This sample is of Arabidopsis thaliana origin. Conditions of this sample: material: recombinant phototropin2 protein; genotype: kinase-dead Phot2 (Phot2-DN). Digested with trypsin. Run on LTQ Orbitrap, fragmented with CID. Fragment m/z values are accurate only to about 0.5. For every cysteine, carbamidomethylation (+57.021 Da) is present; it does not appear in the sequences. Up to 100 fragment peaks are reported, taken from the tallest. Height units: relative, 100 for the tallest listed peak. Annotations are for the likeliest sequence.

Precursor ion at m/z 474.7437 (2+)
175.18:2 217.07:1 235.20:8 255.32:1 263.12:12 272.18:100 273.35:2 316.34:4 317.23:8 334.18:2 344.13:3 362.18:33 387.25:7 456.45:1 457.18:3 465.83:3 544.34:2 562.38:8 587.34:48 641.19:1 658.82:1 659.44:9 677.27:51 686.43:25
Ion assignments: 175.18 (y1 +R), 272.18 (y2 +P), 387.25 (y3 +D), 587.34 (y5 +IS), 686.43 (y6 +V), 263.12 (b2 +N[Deamidated]F), 362.18 (b3 +V), 562.38 (b5 +IS), 677.27 (b6 +D), 344.13 (b3-H2O), 544.34 (b5-H2O), 659.44 (b6-H2O), 235.20 (a2), 334.18 (a3), 465.83 (precursor-H2O++)
Candidate: N[Deamidated]FVISDPR
Match confidence: confident, 98%
Other possibilities: n/a
Modifications: deamidation on N1
Formula: C42H65N11O14
Calculated monoisotopic mass: 947.4712 Da
Error: +1.7 ppm
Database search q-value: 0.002
Neutral mass: 947.473 Da
Residues whose order the peaks leave open: N1-F2, I4-S5